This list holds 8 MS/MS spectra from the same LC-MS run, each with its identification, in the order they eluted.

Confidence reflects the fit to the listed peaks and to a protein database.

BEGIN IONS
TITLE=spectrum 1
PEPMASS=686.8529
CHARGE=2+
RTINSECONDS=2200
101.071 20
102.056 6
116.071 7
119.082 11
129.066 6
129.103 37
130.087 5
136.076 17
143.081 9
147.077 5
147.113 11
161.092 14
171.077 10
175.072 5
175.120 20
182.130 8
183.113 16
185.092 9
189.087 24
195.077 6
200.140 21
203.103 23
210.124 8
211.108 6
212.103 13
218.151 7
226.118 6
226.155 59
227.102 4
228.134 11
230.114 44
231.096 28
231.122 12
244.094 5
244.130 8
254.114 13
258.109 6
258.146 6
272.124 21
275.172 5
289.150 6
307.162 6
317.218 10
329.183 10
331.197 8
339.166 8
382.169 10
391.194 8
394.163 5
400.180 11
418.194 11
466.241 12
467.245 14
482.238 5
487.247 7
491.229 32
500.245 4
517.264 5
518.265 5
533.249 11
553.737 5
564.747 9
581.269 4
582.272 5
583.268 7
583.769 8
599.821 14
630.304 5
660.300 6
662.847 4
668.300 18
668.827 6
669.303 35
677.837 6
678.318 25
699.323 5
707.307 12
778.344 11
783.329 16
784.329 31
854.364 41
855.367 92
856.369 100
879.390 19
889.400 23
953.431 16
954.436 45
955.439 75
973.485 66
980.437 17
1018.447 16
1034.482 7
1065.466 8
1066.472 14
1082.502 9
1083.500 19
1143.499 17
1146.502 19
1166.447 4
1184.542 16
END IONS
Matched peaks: 147.113 (y1); 275.172 (y2); 973.485 (y8); 487.247 (y8^2+); 599.821 (y10^2+); 175.072 (b2); 272.124 (b3); 129.103 (y1-18); 130.087 (y1-17); 258.146 (y2-17); 254.114 (b3-18); 147.077 (a2); 244.130 (a3); 101.071 (immonium Q); 102.056 (immonium E)
Hits:
  SSPKPELTEEQK (confidence 0.90)
Protein's organism: Gallus gallus
Further peaks fit a co-eluting peptide: STTQVADSDYQR (2+, m/z 685.81): 175.120 (y1); 189.087 (b2); 418.194 (b4); 466.241 (y3); 517.264 (b5); 581.269 (y4); 668.300 (y5); 783.329 (y6); 854.364 (y7); 953.431 (y8)

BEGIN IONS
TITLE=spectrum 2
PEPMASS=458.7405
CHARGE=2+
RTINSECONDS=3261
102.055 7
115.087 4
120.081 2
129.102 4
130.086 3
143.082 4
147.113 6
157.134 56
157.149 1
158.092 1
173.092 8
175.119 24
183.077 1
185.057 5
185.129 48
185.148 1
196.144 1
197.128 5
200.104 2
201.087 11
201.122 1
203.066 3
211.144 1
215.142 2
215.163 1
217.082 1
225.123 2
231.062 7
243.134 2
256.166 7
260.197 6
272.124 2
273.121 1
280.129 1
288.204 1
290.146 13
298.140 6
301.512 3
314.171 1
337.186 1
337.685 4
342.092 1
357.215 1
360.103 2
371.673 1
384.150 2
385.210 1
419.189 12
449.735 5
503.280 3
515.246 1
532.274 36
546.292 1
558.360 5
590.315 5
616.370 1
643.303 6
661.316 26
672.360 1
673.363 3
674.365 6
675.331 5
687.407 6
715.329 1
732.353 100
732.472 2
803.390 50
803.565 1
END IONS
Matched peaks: 175.119 (y1); 290.146 (y2); 419.189 (y3); 532.274 (y4); 661.316 (y5); 732.353 (y6); 803.390 (y7); 185.129 (b2); 256.166 (b3); 385.210 (b4); 158.092 (y1-17); 273.121 (y2-17); 515.246 (y4-17); 643.303 (y5-18); 715.329 (y6-17); 157.134 (a2); 357.215 (a4); 449.735 (precursor-18^2+); 115.087 (int. AA-28); 143.082 (int. AA); 173.092 (int. AE-28); 183.077 (int. AE-18); 201.087 (int. AE); 225.123 (int. EL-18); 243.134 (int. EL); 272.124 (int. AAE); 314.171 (int. AEL); 102.055 (immonium E)
Hits:
  LAAELEDR (confidence 0.95)

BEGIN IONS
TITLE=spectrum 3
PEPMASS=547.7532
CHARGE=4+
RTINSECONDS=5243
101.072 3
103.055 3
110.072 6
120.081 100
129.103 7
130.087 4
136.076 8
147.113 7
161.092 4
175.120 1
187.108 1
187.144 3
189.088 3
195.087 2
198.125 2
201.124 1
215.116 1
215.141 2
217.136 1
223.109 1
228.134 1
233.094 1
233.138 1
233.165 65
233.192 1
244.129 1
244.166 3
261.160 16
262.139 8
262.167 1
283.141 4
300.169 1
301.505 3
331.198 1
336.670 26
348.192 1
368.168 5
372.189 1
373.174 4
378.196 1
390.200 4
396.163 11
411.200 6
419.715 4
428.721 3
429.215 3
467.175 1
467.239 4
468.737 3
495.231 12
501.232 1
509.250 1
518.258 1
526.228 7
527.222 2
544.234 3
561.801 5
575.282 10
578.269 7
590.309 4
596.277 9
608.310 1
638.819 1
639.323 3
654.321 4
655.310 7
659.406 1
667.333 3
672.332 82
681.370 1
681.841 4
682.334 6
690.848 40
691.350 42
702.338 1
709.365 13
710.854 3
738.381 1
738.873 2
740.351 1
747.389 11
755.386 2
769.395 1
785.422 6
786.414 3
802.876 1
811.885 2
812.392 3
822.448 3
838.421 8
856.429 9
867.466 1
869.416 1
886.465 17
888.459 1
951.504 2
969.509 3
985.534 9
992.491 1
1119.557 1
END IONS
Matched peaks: 147.113 (y1); 244.166 (y2); 331.198 (y3); 769.395 (y7); 518.258 (y9^2+); 638.819 (y11^2+); 667.333 (y12^2+); 710.854 (y13^2+); 811.885 (y15^2+); 189.088 (b2); 467.175 (b4); 129.103 (y1-18); 130.087 (y1-17); 888.459 (y8-18); 509.250 (y9-18^2+); 702.338 (y13-17^2+); 802.876 (y15-18^2+); 161.092 (a2); 101.072 (immonium Q); 110.072 (immonium H); 136.076 (immonium Y); 812.392 (y15^2+ isotope)
Hits:
  TSYDVSDSGQLEHVAMHSPK (confidence 0.90)
Protein's organism: Gallus gallus

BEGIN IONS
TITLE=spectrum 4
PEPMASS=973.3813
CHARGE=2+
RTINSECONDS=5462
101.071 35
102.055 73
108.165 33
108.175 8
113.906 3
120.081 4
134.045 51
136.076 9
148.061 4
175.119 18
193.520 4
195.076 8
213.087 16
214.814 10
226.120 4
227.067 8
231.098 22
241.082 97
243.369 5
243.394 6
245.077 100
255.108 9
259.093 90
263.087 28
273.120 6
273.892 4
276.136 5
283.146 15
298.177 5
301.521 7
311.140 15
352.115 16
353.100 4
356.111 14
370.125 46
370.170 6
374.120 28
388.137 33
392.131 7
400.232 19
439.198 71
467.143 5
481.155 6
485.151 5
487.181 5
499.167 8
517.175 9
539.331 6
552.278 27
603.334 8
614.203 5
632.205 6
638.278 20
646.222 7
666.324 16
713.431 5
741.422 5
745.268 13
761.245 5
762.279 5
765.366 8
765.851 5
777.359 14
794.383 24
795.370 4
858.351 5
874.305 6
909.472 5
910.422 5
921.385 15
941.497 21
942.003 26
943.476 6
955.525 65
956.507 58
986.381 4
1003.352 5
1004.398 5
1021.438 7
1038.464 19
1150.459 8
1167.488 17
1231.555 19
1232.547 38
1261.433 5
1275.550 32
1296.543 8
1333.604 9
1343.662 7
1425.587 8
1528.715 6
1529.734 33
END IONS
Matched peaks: 134.045 (y1); 263.087 (y2); 392.131 (y3); 311.140 (b2); 439.198 (b3); 552.278 (b4); 666.324 (b5); 794.383 (b6); 1038.464 (b8); 1167.488 (b9); 1296.543 (b10); 1425.587 (b11); 245.077 (y2-18); 374.120 (y3-18); 632.205 (y5-18); 761.245 (y6-18); 777.359 (b6-17); 1021.438 (b8-17); 1150.459 (b9-17); 283.146 (a2); 370.125 (int. EEE-18); 388.137 (int. EEE); 487.181 (int. NQDE); 517.175 (int. EEEE); 101.071 (immonium Q); 102.055 (immonium E); 120.081 (immonium F); 136.076 (immonium Y)
Hits:
  YFQINQDEEEEEEED (confidence 0.99)
Protein's organism: Gallus gallus

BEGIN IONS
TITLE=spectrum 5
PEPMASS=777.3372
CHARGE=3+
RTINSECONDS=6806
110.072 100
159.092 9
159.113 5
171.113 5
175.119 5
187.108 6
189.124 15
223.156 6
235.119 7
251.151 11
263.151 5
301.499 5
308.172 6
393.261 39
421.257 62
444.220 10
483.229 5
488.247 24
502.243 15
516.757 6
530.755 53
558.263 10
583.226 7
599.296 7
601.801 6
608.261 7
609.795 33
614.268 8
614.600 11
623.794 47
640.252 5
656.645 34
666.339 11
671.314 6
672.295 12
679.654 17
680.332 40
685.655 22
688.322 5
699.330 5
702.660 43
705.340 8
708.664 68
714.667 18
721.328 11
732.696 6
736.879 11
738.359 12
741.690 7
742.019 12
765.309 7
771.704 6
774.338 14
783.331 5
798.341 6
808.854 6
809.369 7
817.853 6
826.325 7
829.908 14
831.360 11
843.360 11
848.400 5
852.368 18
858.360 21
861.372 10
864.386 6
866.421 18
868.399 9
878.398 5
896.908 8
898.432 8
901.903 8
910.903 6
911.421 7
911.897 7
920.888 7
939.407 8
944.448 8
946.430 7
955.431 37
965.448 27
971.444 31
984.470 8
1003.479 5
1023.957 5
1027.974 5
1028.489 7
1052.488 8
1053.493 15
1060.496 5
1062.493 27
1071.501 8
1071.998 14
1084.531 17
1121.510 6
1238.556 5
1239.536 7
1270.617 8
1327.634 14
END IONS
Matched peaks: 175.119 (y1); 444.220 (y4); 558.263 (y5); 721.328 (y6); 868.399 (y7); 965.448 (y8); 483.229 (y8^2+); 858.360 (y14^2+); 251.151 (b2); 831.360 (b7); 944.448 (b8); 223.156 (a2); 110.072 (immonium H)
Hits:
  LHNSYTDIM(+15.99)C(+57.02)NPFYNPGDR (confidence 0.99)
Protein's organism: Gallus gallus

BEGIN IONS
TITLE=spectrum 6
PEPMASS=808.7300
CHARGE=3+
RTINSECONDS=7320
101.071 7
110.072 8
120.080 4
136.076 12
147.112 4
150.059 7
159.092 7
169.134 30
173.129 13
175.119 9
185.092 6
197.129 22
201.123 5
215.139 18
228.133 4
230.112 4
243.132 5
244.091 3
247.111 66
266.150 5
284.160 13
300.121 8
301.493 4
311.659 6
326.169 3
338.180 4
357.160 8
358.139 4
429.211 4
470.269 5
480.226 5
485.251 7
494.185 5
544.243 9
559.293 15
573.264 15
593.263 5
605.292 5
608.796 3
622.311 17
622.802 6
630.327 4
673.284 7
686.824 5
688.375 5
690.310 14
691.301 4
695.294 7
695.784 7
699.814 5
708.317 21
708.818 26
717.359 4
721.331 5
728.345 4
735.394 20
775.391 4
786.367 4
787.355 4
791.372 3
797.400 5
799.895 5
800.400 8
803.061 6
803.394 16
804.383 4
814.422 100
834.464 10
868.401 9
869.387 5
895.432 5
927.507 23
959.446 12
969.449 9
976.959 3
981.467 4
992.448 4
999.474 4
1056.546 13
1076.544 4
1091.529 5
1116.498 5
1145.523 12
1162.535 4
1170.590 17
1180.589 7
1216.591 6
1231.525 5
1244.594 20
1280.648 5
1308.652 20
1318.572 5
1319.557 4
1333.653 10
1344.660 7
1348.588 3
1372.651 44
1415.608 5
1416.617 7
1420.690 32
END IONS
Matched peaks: 175.119 (y1); 338.180 (y2); 485.251 (y3); 622.311 (y4); 311.659 (y4^2+); 735.394 (y5); 834.464 (y6); 1076.544 (y8); 895.432 (y14^2+); 976.959 (y15^2+); 1091.529 (y17^2+); 243.132 (b2); 999.474 (b8); 1162.535 (b9); 605.292 (y4-17); 1244.594 (y10-18); 622.802 (y10-18^2+); 326.169 (b3-18); 868.401 (b7-18); 869.387 (b7-17); 981.467 (b8-18); 1145.523 (b9-17); 573.264 (b9-17^2+); 608.796 (b10-17^2+); 787.355 (b13-17^2+); 215.139 (a2); 803.061 (precursor-17^3+); 101.071 (immonium Q); 110.072 (immonium H); 120.080 (immonium F); 136.076 (immonium Y)
Hits:
  EITQYHNIYADNQVIHFYR (confidence 0.99)
Protein's organism: Gallus gallus

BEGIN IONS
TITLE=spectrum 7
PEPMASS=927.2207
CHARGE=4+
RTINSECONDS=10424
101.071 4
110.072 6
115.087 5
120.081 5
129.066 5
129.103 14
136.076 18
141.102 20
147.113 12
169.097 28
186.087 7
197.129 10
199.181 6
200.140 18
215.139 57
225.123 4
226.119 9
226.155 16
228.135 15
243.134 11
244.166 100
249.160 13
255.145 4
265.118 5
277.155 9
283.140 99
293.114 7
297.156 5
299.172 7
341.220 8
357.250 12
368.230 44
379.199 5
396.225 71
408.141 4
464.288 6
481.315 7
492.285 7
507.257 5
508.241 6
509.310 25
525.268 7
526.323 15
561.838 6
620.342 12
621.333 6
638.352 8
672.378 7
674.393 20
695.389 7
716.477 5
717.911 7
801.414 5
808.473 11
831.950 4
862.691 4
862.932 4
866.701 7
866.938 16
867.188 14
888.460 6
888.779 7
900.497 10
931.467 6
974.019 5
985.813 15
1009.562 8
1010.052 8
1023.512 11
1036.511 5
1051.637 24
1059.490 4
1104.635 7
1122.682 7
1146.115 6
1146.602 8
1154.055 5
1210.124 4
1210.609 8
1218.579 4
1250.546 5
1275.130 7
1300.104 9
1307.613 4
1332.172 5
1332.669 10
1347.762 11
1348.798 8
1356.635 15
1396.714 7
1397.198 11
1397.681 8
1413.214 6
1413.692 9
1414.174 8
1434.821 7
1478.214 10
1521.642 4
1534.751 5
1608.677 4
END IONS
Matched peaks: 147.113 (y1); 244.166 (y2); 357.250 (y3); 716.477 (y6); 1051.637 (y9); 526.323 (y9^2+); 1122.682 (y10); 561.838 (y10^2+); 1347.762 (y12); 674.393 (y12^2+); 1434.821 (y13); 717.911 (y13^2+); 831.950 (y15^2+); 900.497 (y16^2+); 974.019 (y17^2+); 1009.562 (y18^2+); 1146.115 (y20^2+); 1210.124 (y21^2+); 1332.172 (y23^2+); 888.460 (y23^3+); 1396.714 (y24^2+); 931.467 (y24^3+); 1478.214 (y25^2+); 985.813 (y25^3+); 1534.751 (y26^2+); 1023.512 (y26^3+); 243.134 (b2); 525.268 (b5); 638.352 (b6); 129.103 (y1-18); 226.155 (y2-18); 1104.635 (y10-18); 225.123 (b2-18); 507.257 (b5-18); 508.241 (b5-17); 620.342 (b6-18); 621.333 (b6-17); 1397.681 (b12-18); 215.139 (a2); 141.102 (int. PA-28); 169.097 (int. PA); 186.087 (int. AN); 200.140 (int. NI-28); 226.119 (int. PQ); 228.135 (int. NI); 249.160 (int. IY-28); 265.118 (int. YE-28); 277.155 (int. IY); 283.140 (int. PAN); 293.114 (int. YE); 297.156 (int. PQA); 299.172 (int. ANI); 341.220 (int. NII); 396.225 (int. IPAN); 408.141 (int. YED); 509.310 (int. PANII); 672.378 (int. PANIIY); 695.389 (int. PTHFLV); 101.071 (immonium Q); 110.072 (immonium H); 120.081 (immonium F); 136.076 (immonium Y); 1332.669 (y23^2+ isotope)
Hits:
  EIPANIIYEDEQC(+57.02)LAFHDISPQAPTHFLVIPK (confidence 0.99)
Protein's organism: Gallus gallus

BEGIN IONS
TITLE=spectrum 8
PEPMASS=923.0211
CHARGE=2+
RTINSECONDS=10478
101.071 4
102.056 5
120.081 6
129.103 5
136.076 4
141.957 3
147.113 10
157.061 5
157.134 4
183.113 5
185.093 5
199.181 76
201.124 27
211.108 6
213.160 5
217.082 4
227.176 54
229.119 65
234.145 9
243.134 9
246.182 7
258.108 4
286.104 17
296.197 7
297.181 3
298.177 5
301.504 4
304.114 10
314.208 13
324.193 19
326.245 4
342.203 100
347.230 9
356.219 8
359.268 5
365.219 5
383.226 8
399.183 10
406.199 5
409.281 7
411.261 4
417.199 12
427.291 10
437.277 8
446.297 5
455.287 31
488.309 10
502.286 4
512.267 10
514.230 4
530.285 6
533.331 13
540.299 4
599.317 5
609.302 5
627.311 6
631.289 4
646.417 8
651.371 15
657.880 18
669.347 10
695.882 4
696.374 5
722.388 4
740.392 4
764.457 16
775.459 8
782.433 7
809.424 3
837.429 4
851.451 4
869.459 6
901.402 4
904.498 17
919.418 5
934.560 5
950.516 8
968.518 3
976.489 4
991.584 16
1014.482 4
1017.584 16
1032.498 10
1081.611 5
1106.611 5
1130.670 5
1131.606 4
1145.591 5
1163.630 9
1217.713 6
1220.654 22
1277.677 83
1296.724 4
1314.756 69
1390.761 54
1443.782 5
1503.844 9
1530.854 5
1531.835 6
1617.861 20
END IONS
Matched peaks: 147.113 (y1); 246.182 (y2); 359.268 (y3); 488.309 (y4); 651.371 (y5); 764.457 (y6); 934.560 (y8); 991.584 (y9); 1106.611 (y10); 1163.630 (y11); 1220.654 (y12); 1277.677 (y13); 1390.761 (y14); 695.882 (y14^2+); 1503.844 (y15); 229.119 (b2); 342.203 (b3); 455.287 (b4); 129.103 (y1-18); 211.108 (b2-18); 324.193 (b3-18); 437.277 (b4-18); 102.056 (a1); 201.124 (a2); 314.208 (a3); 427.291 (a4); 199.181 (int. LI-28); 213.160 (int. VL); 227.176 (int. LI); 243.134 (int. EI); 326.245 (int. VLI); 406.199 (int. LYE); 136.076 (immonium Y)
Hits:
  EVLILGGGDGGILYEIVK (confidence 0.99)

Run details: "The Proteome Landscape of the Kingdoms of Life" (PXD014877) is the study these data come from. Experimental condition: organism: Gallus gallus; fraction: high-pH fraction 7. For digestion, trypsin was used. Precursors were fragmented using HCD; instrument: Q Exactive.